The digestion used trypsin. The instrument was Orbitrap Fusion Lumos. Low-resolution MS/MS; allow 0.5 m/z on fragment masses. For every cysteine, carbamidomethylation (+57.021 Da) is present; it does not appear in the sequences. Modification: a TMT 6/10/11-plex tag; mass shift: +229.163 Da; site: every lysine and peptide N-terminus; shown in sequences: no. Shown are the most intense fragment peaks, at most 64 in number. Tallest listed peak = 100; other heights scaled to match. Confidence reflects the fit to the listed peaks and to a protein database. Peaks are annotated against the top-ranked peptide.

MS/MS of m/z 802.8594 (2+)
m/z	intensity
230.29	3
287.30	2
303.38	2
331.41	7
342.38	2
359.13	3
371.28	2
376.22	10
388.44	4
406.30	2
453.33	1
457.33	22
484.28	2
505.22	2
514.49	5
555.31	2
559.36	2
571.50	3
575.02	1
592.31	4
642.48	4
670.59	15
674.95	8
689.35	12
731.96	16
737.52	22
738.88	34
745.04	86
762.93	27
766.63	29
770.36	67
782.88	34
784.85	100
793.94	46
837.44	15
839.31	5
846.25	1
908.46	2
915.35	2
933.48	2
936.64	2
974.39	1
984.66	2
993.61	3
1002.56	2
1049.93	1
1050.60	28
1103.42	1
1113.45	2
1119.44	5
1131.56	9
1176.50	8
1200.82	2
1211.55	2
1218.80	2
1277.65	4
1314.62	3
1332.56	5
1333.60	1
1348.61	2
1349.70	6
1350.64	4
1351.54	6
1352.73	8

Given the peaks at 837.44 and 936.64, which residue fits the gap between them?
For a gap of 99.20, the match is valine (V), with residue mass 99.07.

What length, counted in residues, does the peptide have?
A total of 14 residues.

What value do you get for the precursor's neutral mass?
1603.704 Da, the result of (m/z minus 1.00728) times 2.

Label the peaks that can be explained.
y3 376.22, y4 505.22, y5 592.31, y7 766.63, y8 837.44, y9 936.64, y10 993.61, y11 1050.60, b1 331.41, b2 388.44, b7 839.31, y3-NH3 359.13, y12-H3PO4 1119.44, y13-H3PO4 1176.50, b3-H3PO4 457.33, b4-H3PO4 514.49, b5-H3PO4 571.50, b6-H3PO4 670.59, b9-H3PO4 915.35, b10-H3PO4 1002.56, b11-H3PO4 1131.56, b12-H3PO4 1218.80, b13-H3PO4 1332.56, precursor-H2O 2+ 793.94, b13-H3PO4 iso1 1333.60

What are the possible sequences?
TGS[Phospho]GGVASSSESNR (99%)

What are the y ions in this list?
y3, y4, y5, y7, y8, y9, y10 and y11.

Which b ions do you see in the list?
b1, b2 and b7.

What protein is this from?
Splicing factor 3A subunit 2 (SF3A2, Q15428), residues 11 to 24.

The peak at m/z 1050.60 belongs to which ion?
The peak at m/z 1050.60 comes from y11, that is, the last 11 residues (GGVASSSESNR), charge 1+.